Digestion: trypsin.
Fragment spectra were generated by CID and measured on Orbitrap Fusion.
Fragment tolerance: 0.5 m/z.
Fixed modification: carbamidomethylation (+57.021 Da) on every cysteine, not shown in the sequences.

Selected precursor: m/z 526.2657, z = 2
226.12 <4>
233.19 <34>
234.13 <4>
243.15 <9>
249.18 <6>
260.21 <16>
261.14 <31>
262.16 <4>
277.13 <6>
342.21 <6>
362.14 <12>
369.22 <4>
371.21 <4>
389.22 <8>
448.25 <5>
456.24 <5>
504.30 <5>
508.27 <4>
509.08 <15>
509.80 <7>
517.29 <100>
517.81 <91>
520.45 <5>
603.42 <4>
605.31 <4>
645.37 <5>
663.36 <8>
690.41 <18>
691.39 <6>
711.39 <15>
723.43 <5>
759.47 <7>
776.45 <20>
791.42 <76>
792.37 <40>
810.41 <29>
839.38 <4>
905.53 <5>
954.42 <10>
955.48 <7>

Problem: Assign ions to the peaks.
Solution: 233.19 (a2), 243.15 (b2-H2O or y2-NH3), 260.21 (y2), 261.14 (b2), 362.14 (b3), 371.21 (y3-H2O), 389.22 (y3), 504.30 (y4), 517.29 (precursor-H2O++), 603.42 (y5), 645.37 (b6-H2O), 663.36 (b6), 690.41 (y6), 691.39 (y6 isotope), 791.42 (y7), 905.53 (b8), 954.42 (y8), 955.48 (y8 isotope)

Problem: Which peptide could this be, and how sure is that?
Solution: PYTSVDEIK (high)

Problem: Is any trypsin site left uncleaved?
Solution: Missed cleavages: none.

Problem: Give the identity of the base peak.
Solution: The peak at m/z 517.29 is assigned to precursor-H2O++, which represents the whole peptide after loss of water.

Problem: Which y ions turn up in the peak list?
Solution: y2, y3, y4, y5, y6, y7 and y8.

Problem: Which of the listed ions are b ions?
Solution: b2, b3, b6 and b8.